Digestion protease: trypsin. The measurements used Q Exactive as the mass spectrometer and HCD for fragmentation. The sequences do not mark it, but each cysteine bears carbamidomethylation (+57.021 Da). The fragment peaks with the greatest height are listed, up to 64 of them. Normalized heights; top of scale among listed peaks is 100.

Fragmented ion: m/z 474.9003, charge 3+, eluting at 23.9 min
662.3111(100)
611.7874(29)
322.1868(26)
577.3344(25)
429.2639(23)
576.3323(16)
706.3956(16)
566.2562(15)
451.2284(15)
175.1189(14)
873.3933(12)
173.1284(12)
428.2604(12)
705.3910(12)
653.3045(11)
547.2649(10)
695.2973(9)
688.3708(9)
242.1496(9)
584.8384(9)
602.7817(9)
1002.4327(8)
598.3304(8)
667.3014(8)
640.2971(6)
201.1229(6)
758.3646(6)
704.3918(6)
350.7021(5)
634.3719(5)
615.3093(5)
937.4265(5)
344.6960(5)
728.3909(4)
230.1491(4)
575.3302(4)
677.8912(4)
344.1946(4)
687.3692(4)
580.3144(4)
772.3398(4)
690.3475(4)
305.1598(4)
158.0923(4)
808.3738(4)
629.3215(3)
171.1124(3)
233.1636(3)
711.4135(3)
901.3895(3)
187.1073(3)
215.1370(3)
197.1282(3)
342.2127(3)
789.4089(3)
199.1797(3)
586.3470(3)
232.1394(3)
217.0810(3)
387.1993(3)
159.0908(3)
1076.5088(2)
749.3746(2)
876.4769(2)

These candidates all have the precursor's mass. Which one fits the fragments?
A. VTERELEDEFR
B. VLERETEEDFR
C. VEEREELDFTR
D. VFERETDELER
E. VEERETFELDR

A, VTERELEDEFR. How many b and y ions match? 12 for A, 6 for B, 3 for C, 2 for D and 2 for E.

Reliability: almost certain
Interpreted peaks: 158.0923 is y1-NH3, 173.1284 is a2, 175.1189 is y1, 201.1229 is b2, 305.1598 is y2-NH3, 322.1868 is y2, 387.1993 is int. TER, 451.2284 is y3, 547.2649 is y8^2, 566.2562 is y4, 602.7817 is y9-H2O^2, 611.7874 is y9^2, 615.3093 is b5, 653.3045 is y10-H2O^2, 662.3111 is y10^2, 695.2973 is y5, 728.3909 is b6, 937.4265 is y7